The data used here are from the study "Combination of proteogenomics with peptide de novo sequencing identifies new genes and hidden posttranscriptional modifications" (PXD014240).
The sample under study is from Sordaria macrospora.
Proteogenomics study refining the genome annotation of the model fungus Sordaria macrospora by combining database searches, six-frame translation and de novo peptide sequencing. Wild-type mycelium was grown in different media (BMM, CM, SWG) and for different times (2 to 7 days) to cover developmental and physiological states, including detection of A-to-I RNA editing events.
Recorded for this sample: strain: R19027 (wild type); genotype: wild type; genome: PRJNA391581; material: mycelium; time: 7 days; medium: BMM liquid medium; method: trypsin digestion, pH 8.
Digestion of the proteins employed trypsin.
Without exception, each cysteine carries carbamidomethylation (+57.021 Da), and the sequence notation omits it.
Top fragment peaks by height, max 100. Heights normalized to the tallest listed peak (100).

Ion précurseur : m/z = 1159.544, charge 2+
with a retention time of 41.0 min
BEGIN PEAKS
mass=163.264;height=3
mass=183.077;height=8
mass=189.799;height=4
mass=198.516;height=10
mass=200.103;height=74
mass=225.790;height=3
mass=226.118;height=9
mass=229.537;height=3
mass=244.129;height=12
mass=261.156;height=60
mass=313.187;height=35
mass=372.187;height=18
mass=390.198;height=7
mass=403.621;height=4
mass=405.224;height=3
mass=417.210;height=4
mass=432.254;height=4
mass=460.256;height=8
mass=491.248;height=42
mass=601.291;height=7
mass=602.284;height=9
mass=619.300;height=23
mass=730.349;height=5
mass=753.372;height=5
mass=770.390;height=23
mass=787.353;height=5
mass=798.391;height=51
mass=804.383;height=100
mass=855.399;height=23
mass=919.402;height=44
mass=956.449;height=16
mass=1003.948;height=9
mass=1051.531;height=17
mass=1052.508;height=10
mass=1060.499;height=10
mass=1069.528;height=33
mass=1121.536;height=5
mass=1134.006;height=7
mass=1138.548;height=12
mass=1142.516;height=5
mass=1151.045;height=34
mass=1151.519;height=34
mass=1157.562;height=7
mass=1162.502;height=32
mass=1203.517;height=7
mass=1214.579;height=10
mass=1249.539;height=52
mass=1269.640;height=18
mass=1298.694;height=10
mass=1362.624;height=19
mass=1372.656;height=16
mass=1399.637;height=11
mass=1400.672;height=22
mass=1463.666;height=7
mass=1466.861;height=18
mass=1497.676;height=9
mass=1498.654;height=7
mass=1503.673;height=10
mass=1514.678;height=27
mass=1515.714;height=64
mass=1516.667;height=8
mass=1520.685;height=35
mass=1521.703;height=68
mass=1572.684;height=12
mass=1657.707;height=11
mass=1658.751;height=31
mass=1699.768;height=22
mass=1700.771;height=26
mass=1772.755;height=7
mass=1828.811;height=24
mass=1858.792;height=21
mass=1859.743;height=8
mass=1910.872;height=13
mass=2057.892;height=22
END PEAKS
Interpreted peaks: {"261.156": "y2 +NK", "390.198": "y3 +E", "491.248": "y4 +T", "619.300": "y5 +Q", "804.383": "y7 +GQ", "919.402": "y8 +D", "1162.502": "y10 +GW", "1249.539": "y11 +S", "1362.624": "y12 +L", "1463.666": "y13 +T", "1520.685": "y14 +G", "1858.792": "y17 +SNH", "200.103": "b2 +AQ", "313.187": "b3 +I", "460.256": "b4 +F", "798.391": "b7 +SNH", "855.399": "b8 +G", "956.449": "b9 +T", "1069.528": "b10 +L", "1514.678": "b14", "1699.768": "b16 +GQ", "2057.892": "b19 +QTE", "244.129": "y2-17", "372.187": "y3-18", "601.291": "y5-18", "602.284": "y5-17", "730.349": "y6-17", "787.353": "y7-17", "1503.673": "y14-17", "183.077": "b2-17", "1051.531": "b10-18", "1052.508": "b10-17", "1138.548": "b11-18", "1497.676": "b14-17", "1910.872": "b18-18", "770.390": "a7", "1151.045": "prec-17(2+)", "1700.771": "b16+i"}
Interpretation: AQIFSNHGTLSGWDGQQTENK 99%
Monoisotopic mass: 2317.0723 Da | Share of listed intensity explained: 67% | Protein match: Polysaccharide lyase (SMACR_09293, A0A8S9A3G3) | Organism: Sordaria macrospora | Measured neutral mass: 2317.073 Da